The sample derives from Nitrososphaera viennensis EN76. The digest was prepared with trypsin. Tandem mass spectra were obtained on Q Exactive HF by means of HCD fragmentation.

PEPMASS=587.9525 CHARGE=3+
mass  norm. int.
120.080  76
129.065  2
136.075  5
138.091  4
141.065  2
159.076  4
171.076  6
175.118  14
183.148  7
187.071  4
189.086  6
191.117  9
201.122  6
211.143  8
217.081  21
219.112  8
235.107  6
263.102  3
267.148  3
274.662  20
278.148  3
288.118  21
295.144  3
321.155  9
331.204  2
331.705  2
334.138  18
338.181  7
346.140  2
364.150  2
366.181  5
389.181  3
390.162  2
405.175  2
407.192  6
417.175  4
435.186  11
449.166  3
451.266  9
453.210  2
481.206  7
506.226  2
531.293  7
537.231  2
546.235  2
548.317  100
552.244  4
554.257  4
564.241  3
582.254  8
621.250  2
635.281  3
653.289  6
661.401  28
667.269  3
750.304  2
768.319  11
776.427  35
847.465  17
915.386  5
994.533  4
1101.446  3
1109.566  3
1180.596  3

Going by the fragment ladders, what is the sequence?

The precursor at m/z 587.9525 with charge 3+ has a neutral mass of 1760.836 Da.

y series from the C-terminal end, starting value H2O + H+ (19.018):
y1 175.118: +156.100 = R
y2 338.181: +163.063 = Y
y3 451.266: +113.085 = L/I
y4 548.317: +97.051 = P
y5 661.401: +113.084 = L/I
y6 776.427: +115.026 = D
y7 847.465: +71.038 = A
y8 994.533: +147.068 = F
y9 1109.566: +115.033 = D
y10 1180.596: +71.030 = A
Gap between the last y ion and the whole peptide (MH+): 581.25 = a gap, left open

In the b series, reading runs from the N-terminus and begins at a proton (1.007):
b2 217.081: +216.074 = perhaps D + T, or E + S (order unknown)
b3 288.118: +71.037 = A
b4 435.186: +147.068 = F
b5 582.254: +147.068 = F
b6 653.289: +71.035 = A
b7 768.319: +115.030 = D
b8 915.386: +147.067 = F
b? 1101.446: +186.060 = perhaps W, or A + D, or E + G (order unknown)

Reading, N- to C-terminus: [216.074]AFFADFADLPLYR (unresolved stretches are given as masses). Mass does not tell L from I, so L stands for either.

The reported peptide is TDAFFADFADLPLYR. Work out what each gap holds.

- TD: calculated 216.075, observed 216.074
Peptide mass: 1760.841 Da (calculated).

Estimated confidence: firm, 99%
Peak identities: 120.080 F immonium, 136.075 Y immonium, 159.076 int(DA-28), 175.118 y1, 183.148 int(LP-28), 187.071 int(DA), 189.086 a2, 191.117 int(AF-28), 211.143 int(LP), 217.081 b2, 219.112 int(AF), 235.107 int(DF-28), 263.102 int(DF), 267.148 int(FF-28), 274.662 y4^2+, 288.118 b3, 295.144 int(FF), 321.155 y2-17, 331.204 y5^2+, 334.138 int(DAF), 338.181 y2, 366.181 int(AFF), 405.175 int(ADFA), 407.192 a4, 417.175 b4-18, 435.186 b4, 449.166 int(DFAD), 451.266 y3, 481.206 int(DAFF), 531.293 y4-17, 548.317 y4, 554.257 a5, 564.241 b5-18, 582.254 b5, 635.281 b6-18, 653.289 b6, 661.401 y5, 750.304 b7-18, 768.319 b7, 776.427 y6, 847.465 y7, 915.386 b8, 994.533 y8, 1101.446 b10, 1109.566 y9, 1180.596 y10